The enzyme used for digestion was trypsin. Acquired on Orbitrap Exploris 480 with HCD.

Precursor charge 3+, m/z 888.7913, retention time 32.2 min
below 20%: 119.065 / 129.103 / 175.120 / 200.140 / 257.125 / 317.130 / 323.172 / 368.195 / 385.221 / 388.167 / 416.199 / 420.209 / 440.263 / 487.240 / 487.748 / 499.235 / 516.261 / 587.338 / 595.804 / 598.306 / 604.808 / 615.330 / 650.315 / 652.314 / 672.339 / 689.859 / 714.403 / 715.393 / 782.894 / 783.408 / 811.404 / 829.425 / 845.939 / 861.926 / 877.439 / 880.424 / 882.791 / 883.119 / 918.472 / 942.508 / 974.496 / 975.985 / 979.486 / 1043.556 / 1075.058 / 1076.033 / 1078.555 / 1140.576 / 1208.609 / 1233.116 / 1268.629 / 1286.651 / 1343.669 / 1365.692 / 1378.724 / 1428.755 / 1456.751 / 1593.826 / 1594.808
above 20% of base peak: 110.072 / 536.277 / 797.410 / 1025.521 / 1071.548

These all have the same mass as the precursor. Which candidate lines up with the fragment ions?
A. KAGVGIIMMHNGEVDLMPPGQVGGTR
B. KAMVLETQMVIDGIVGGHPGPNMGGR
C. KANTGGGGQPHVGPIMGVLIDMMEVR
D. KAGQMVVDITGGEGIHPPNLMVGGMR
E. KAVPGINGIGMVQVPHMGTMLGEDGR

(D)

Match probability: 0.99
Peak assignments:
  175.120 y1 +R
  420.209 y4 +GGM
  650.315 y6 +MV
  877.439 y8 +NL
  974.496 y9 +P
  487.748 y9++
  1071.548 y10 +P
  536.277 y10++
  1208.609 y11 +H
  604.808 y11++
  1378.724 y13 +GI
  689.859 y13++
  782.894 y15++ +GE
  811.404 y16++ +G
  861.926 y17++ +T
  918.472 y18++ +I
  975.985 y19++ +D
  1025.521 y20++ +V
  1075.058 y21++ +V
  1140.576 y22++ +M
  1233.116 y24++ +GQ
  1268.629 y25++ +A
  200.140 b2 +KA
  385.221 b4 +GQ
  516.261 b5 +M
  615.330 b6 +V
  714.403 b7 +V
  829.425 b8 +D
  942.508 b9 +I
  1043.556 b10 +T
  1286.651 b13 +GGE
  1343.669 b14 +G
  672.339 b14++
  1456.751 b15 +I
  1593.826 b16 +H
  797.410 b16++
  845.939 b17++ +P
  368.195 b4-NH3
  499.235 b5-NH3
  598.306 b6-NH3
  587.338 a6
  1428.755 a15
  882.791 precursor-H2O+++
  883.119 precursor-NH3+++
  257.125 int(AGQ)
  317.130 int(GQM)
  388.167 int(AGQM)
  416.199 int(GQMV)
  110.072 immonium H